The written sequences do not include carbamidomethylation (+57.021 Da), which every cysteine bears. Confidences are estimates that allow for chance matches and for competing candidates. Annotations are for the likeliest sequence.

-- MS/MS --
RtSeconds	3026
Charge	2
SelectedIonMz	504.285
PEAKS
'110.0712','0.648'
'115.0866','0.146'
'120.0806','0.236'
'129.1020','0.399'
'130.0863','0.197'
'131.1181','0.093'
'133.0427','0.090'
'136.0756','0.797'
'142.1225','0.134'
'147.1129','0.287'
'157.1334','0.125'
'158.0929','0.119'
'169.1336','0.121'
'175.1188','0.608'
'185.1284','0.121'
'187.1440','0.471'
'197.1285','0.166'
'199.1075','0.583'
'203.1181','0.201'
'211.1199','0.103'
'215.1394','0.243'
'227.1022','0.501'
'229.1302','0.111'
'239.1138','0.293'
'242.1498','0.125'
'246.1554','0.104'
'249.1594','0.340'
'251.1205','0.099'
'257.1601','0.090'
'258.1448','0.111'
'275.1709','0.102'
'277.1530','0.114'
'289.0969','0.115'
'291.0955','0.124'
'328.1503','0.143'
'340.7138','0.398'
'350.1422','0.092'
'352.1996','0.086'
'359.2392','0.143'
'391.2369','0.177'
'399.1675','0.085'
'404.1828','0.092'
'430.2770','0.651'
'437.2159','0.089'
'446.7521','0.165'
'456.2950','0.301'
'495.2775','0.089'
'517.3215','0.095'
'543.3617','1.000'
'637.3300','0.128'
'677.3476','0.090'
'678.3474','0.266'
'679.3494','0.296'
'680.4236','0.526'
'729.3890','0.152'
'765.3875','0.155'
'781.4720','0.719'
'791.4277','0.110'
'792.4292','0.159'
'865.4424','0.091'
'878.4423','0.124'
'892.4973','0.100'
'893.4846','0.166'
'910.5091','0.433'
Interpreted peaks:
ion	m/z
y1 +R	175.12
y2 +A	246.16
y3 +L	359.24
y4 +A	430.28
y5 +L	543.36
y6 +H	680.42
y6^2	340.71
y7 +T	781.47
y7^2	391.24
y8 +E	910.51
b2 +PE	227.10
b3 +T	328.15
y1-17	158.09
y2-17	229.13
y8-18	892.50
y8-17	893.48
y8-18^2	446.75
a2	199.11
precursor-18^2	495.28
internal-LA-28	157.13
internal-LA	185.13
internal-TH-28	211.12
internal-TH	239.11
internal-THL	352.20
immonium H	110.07
ID: PETHLALAR [0.99]
Mods: none
Monoisotopic mass: 1006.5560 Da
Intensity explained: 53%
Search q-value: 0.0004
Source protein: Tetratricopeptide TPR_2 repeat protein (Rmet_0292, Q1LRP8)
Protein positions: 231-239
Cleavage: one end was not made by the enzyme
Stretches of unproven order: none

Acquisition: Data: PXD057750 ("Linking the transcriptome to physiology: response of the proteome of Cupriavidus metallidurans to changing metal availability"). The biological material was derived from Cupriavidus metallidurans CH34. Cupriavidus metallidurans CH34 and its plasmid-free derivative AE104 were challenged with a toxic metal mix or starved of metals with EDTA and compared with untreated controls. Label-free bottom-up proteomics measured the proteome changes after 3 hours (1.5 cell duplications), in soluble and membrane fractions. Sample conditions: medium: Tris-buffered mineral salt medium with sodium gluconate. Protease for the digest: trypsin. Recorded with HCD fragmentation (instrument: Orbitrap Exploris 480).